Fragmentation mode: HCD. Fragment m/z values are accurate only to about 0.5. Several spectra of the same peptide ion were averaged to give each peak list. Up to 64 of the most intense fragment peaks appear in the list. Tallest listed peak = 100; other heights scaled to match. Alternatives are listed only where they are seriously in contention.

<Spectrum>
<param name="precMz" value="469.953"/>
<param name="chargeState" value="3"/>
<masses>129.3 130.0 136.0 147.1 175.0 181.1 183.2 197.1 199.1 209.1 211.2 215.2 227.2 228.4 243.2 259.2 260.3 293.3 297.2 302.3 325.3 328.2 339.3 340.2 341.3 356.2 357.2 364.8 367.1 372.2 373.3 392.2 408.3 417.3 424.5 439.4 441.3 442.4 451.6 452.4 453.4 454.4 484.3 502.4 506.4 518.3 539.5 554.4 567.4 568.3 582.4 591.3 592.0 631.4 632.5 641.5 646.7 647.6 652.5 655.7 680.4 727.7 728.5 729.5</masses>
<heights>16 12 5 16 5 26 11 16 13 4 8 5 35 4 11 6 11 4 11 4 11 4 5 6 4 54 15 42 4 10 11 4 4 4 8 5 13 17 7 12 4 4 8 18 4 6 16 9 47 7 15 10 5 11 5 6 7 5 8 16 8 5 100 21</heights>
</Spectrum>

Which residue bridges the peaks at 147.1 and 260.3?
Delta = 113.2; match: leucine or isoleucine (L/I) (residue mass 113.1).

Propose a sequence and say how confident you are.
KVELPIPEELIK [99%]

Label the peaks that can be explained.
147.1 [y1], 211.2 [b2-NH3], 243.2 [y2-NH3], 260.3 [y2], 339.3 [b3-H2O], 340.2 [b3-NH3], 364.8 [y6 2+], 373.3 [y3], 442.4 [a4], 452.4 [b4-H2O], 484.3 [y4-H2O], 502.4 [y4], 518.3 [b9 2+], 567.4 [b5], 568.3 [b5 iso1], 631.4 [y5], 632.5 [y5 iso1], 680.4 [b6], 728.5 [y6], 729.5 [y6 iso1]

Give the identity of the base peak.
At m/z 728.5: y6, corresponding to the last 6 residues (PEELIK), charge 1+.

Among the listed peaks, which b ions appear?
b5, b6 and b9.

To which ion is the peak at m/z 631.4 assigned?
m/z 631.4, ion y5, the last 5 residues (EELIK), charge 1+.

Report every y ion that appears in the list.
y1, y2, y3, y4, y5 and y6.